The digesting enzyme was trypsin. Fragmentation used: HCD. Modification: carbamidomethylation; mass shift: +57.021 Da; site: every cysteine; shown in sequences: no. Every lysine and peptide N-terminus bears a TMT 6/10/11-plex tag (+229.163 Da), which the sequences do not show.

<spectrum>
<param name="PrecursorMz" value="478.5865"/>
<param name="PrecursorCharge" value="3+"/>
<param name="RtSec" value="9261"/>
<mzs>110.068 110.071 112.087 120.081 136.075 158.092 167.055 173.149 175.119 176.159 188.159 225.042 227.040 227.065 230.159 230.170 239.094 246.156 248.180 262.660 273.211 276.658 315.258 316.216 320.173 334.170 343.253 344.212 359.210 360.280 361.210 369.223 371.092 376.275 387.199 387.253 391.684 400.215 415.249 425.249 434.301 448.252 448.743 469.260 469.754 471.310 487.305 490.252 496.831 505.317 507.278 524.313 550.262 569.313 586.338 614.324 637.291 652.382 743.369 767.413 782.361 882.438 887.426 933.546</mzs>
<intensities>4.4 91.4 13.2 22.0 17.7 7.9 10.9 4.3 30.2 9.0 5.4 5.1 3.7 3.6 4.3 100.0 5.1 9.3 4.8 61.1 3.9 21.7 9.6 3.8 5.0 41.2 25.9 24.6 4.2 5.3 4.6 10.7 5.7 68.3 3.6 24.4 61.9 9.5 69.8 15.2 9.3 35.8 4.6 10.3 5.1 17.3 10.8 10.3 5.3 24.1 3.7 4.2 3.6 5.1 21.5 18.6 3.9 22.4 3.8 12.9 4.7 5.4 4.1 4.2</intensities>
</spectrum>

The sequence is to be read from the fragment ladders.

With m/z 478.5865 and charge 3+, the precursor has a neutral mass of 1432.738 Da.

y ladder as read from the C-terminus, with water plus a proton (19.018) as the base:
y1 376.275: +357.257 = K(+229.16)
y2 505.317: +129.042 = E
y3 652.382: +147.065 = F
y4 767.413: +115.031 = D
y5 882.438: +115.025 = D
MH+ minus the last y ion: 551.31 = residues left unassigned

b ladder from the N-terminus, baseline proton = 1.007:
b1 344.212: +343.205 = N with the terminal +229.16
b2 415.249: +71.037 = A
b? 782.361: +367.112 = residues left unassigned
What remains between the final b ion and the whole peptide (MH+, less water)? 633.37 = residues left unassigned

The complement of y 882.438 lies 137.07 from b 415.249: H

The peptide assignment is NAHDDFEK, for which the calculated mass is 1432.735 Da.

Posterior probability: 0.99
Fragment annotation: immonium H = 110.07; immonium F = 120.08; intact tag = 230.17; b3 2+ = 276.66; a1 = 316.22; b4 2+ = 334.17; b1 = 344.21; y1 = 376.28; a2 = 387.25; b5 2+ = 391.68; b2 = 415.25; y2-H2O = 487.31; y2 = 505.32; a3 = 524.31; y3 = 652.38; y4 = 767.41; b5 = 782.36; y5 = 882.44